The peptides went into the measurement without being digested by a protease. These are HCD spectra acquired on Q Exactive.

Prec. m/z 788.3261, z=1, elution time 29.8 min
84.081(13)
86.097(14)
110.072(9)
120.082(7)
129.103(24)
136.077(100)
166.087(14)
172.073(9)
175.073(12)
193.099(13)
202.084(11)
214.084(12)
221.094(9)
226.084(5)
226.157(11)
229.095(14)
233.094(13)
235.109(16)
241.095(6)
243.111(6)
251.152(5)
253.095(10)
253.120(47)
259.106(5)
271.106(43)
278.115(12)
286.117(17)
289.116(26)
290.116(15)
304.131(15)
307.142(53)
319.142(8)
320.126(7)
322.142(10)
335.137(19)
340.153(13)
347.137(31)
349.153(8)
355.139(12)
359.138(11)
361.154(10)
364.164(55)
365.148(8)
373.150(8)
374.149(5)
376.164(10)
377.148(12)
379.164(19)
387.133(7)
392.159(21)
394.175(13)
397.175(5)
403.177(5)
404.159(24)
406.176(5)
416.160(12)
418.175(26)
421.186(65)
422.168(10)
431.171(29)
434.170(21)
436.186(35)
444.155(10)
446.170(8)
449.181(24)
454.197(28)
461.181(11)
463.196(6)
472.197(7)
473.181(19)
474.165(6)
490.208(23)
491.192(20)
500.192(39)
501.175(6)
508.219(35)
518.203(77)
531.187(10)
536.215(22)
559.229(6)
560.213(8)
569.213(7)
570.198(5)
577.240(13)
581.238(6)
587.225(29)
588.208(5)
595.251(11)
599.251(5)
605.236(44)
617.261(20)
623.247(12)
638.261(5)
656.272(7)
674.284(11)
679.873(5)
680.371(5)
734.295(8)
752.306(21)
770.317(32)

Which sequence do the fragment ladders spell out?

The precursor has m/z 788.3261 and charge 1+, which gives a neutral mass of 787.319 Da.

Take water plus a proton (19.018) as the start and read the y series from the C-terminus:
y1 166.087: +147.069 = F
y2 253.120: +87.033 = S
y3 340.153: +87.033 = S
y4 397.175: +57.022 = G
y5 454.197: +57.022 = G
y6 617.261: +163.064 = Y
y7 674.284: +57.023 = G
Difference between MH+ and the last y ion: 114.04 = a mass that would fit N, or G + G

From a start of one proton (1.007), the b ions read from the N-terminal end:
b? 172.073: +171.066 = maybe G + N; order not shown
b? 335.137: +163.064 = Y
b? 392.159: +57.022 = G
b? 449.181: +57.022 = G
b? 536.215: +87.034 = S
b? 623.247: +87.032 = S
Remainder from the last b ion to MH+ minus water: 147.07 = F

The steps fix <gap 114.04>GYGGSSF, where a mass stands for residues that they leave open.

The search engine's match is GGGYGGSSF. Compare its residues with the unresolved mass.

GG accounts for the 114.04 gap (calc. 114.043).
The peptide's calculated mass is 787.314 Da.

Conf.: 0.99
Identified fragments: imm F 120.082, imm Y 136.077, y1 166.087, b3 172.073, int(GGS) 202.084, y2-H2O 235.109, y2 253.120, int(GGY) 278.115, int(GGSS) 289.116, a4 307.142, y3-H2O 322.142, b4 335.137, y3 340.153, a5 364.164, int(YGGS) 365.148, b5-H2O 374.149, y4-H2O 379.164, b5 392.159, y4 397.175, a6 421.186, b6-H2O 431.171, y5-H2O 436.186, b6 449.181, y5 454.197, a7 508.219, b7-H2O 518.203, b7 536.215, a8 595.251, y6-H2O 599.251, b8-H2O 605.236, y6 617.261, b8 623.247, y7-H2O 656.272, y7 674.284, parent-H2O 770.317